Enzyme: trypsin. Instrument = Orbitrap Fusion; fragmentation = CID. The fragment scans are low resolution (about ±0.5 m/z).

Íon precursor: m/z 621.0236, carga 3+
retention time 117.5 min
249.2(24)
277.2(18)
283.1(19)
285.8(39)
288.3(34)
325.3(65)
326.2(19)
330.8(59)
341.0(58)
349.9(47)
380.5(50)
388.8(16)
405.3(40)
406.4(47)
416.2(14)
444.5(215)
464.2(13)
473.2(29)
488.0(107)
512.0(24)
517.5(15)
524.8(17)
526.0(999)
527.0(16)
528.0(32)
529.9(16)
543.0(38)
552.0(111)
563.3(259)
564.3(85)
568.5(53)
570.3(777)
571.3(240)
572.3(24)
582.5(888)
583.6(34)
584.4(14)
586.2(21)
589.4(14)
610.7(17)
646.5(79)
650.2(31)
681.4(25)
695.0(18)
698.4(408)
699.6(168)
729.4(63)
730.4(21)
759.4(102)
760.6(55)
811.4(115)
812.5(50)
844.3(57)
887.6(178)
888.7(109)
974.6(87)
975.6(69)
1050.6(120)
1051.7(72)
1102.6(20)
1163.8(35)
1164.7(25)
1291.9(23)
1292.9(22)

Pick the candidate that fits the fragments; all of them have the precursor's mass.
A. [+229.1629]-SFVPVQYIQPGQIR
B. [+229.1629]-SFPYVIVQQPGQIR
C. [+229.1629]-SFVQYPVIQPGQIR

A
How many b and y ions does each candidate match? 21 for A, 11 for B and 17 for C.

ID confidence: firm
Peak assignments:
ion	m/z
y(2)	288.3
y(4)	473.2
y(5)	570.3
y(5)++	285.8
y(6)	698.4
y(7)	811.4
y(7)++	406.4
y(8)	974.6
y(8)++	488.0
y(9)	1102.6
y(9)++	552.0
b(2)	464.2
b(3)	563.3
b(5)	759.4
b(6)	887.6
b(6)++	444.5
b(7)	1050.6
b(7)++	526.0
b(8)	1163.8
b(8)++	582.5
b(9)++	646.5
y(6)-NH3	681.4
b(3) isotope	564.3
y(5) isotope	571.3
b(5) isotope	760.6
y(7) isotope	812.5
b(6) isotope	888.7
y(8) isotope	975.6
b(7) isotope	1051.7
b(8) isotope	1164.7